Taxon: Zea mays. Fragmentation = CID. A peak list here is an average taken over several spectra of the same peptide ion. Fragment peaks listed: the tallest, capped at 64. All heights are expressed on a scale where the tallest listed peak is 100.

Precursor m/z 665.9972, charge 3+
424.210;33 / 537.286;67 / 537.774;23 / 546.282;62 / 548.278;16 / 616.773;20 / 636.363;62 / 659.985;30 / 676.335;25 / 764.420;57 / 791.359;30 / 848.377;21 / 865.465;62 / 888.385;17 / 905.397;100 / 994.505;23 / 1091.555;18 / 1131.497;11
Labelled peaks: {"y3": 424.210, "y5": 636.363, "y6": 764.420, "y7": 865.465, "y8": 994.505, "y9": 1091.555, "y9²⁺": 546.282, "b5": 548.278, "b6": 676.335, "b7": 791.359, "b8": 848.377, "b9": 905.397, "b11": 1131.497, "b12²⁺": 616.773, "y9-NH3²⁺": 537.774, "precursor-H2O³⁺": 659.985}
Possible sequences:
#1 KQFGSQDGGPETQVLNYK: 99%
Modified residues: none
Intensity explained: 88%